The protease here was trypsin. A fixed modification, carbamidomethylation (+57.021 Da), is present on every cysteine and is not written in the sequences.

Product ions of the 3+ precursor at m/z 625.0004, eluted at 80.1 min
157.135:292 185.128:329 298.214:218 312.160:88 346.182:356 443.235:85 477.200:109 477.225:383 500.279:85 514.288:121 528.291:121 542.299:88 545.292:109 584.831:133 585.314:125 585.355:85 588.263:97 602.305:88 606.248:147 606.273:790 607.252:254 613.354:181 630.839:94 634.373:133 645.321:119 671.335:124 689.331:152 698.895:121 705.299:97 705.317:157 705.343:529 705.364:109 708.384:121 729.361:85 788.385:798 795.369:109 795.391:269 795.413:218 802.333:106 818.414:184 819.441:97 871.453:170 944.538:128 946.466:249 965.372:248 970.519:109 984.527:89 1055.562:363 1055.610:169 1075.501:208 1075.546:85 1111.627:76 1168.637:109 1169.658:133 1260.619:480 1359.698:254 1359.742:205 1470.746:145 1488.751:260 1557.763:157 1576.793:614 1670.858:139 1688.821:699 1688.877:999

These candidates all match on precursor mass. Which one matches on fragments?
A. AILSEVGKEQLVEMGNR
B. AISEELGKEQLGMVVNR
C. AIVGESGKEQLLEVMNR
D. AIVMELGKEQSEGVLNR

A, peptide AILSEVGKEQLVEMGNR. Matched b and y ions stand at 23 for A, 2 for B, 5 for C and 3 for D.

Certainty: 0.99
Labelled peaks:
- 157.135: a_2
- 185.128: b_2
- 298.214: b_3
- 346.182: y_3
- 477.225: y_4
- 514.288: b_5
- 528.291: b_10^2
- 584.831: b_11^2
- 585.355: a_6
- 588.263: y_5-18
- 602.305: y_10^2
- 606.273: y_5
- 613.354: b_6
- 634.373: b_12^2
- 698.895: b_13^2
- 705.343: y_6
- 788.385: y_14^2
- 818.414: y_7
- 946.466: y_8
- 1055.562: b_10
- 1075.501: y_9
- 1168.637: b_11
- 1260.619: y_11
- 1359.698: y_12
- 1470.746: y_13-18
- 1488.751: y_13
- 1557.763: y_14-18
- 1670.858: y_15-18
- 1688.877: y_15